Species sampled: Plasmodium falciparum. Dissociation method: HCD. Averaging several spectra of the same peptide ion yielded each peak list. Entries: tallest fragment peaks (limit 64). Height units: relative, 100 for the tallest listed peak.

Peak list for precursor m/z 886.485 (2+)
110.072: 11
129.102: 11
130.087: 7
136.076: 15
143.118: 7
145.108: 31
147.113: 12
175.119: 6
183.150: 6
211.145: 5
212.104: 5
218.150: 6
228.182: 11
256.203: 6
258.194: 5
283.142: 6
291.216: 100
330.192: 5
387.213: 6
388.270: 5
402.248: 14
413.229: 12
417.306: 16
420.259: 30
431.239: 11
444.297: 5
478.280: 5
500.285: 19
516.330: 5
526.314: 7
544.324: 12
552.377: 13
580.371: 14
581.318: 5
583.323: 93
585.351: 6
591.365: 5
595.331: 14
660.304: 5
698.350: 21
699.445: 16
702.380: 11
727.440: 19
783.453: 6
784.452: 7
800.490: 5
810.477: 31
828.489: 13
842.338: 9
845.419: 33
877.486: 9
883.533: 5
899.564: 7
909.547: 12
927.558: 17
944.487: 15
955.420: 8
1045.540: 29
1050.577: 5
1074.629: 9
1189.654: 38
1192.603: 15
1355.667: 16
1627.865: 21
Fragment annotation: {"291.216": "y1 +K(itraq4)", "420.259": "y2 +E", "583.323": "y3 +Y", "698.350": "y4 +D", "845.419": "y5 +F", "944.487": "y6 +V", "1045.540": "y7 +T", "1192.603": "y8 +F", "1355.667": "y9 +Y", "417.306": "b1 +(itraq4)-K(itraq4)", "580.371": "b2 +Y", "727.440": "b3 +F", "828.489": "b4 +T", "927.558": "b5 +V", "1074.629": "b6 +F", "1189.654": "b7 +D", "595.331": "b7^2+", "402.248": "y2-H2O", "810.477": "b4-H2O", "909.547": "b5-H2O", "552.377": "a2", "699.445": "a3", "800.490": "a4", "899.564": "a5", "877.486": "prec-H2O^2+", "136.076": "immonium Y", "145.108": "intact tag"}
Proposed peptide: (itraq4)-K(itraq4)YFTVFDYEK(itraq4) [almost certain, 99%]
PTMs: an iTRAQ 4-plex tag on the N-terminus, an iTRAQ 4-plex tag on K1 and an iTRAQ 4-plex tag on K10; Matched intensity: 69%; Bonds covered: 9 of 9; Species: Plasmodium falciparum; Stretches of unproven order: none